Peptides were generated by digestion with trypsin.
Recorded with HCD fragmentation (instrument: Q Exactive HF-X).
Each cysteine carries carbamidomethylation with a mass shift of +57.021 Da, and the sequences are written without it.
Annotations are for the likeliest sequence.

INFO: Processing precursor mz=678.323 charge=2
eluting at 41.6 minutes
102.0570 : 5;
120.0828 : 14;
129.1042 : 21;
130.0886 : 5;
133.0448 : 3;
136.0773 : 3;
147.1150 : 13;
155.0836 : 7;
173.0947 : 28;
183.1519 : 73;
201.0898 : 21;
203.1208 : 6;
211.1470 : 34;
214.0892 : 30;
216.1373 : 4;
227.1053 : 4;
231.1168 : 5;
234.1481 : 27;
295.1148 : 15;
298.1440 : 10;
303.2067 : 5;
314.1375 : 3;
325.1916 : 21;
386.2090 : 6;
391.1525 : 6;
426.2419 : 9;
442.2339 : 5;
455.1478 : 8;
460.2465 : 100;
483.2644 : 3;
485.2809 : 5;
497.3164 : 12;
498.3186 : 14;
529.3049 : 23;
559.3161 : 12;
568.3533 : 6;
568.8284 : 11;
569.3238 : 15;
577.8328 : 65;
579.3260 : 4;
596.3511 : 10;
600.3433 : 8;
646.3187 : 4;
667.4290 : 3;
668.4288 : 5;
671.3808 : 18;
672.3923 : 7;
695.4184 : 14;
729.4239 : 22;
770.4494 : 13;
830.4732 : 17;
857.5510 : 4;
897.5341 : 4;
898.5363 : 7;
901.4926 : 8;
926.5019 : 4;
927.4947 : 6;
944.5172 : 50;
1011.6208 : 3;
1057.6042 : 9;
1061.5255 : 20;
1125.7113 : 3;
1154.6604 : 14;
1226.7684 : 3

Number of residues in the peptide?
It has 12 residues.

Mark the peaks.
147.1150 -> y1, 303.2067 -> y3, 529.3049 -> y5, 600.3433 -> y6, 671.3808 -> y7, 770.4494 -> y8, 901.4926 -> y9, 1061.5255 -> y10, 295.1148 -> b2, 455.1478 -> b3, 129.1042 -> y1-H2O, 130.0886 -> y1-NH3, 231.1168 -> b2-CH4SO, 646.3187 -> parent-CH4SO(2+), 102.0570 -> imm(E), 120.0828 -> imm(F), 133.0448 -> imm(C(cam))

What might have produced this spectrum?
FM[Oxidation]CMVAAPEGVK, probability 99%
Likely also present: AEPINTGLVPESK, 2+, precursor 677.88. Ions: 201.0898 -> b2, 234.1481 -> y2, 298.1440 -> b3, 460.2465 -> y4, 559.3161 -> y5, 729.4239 -> y7, 830.4732 -> y8, 944.5172 -> y9, 1057.6042 -> y10, 1154.6604 -> y11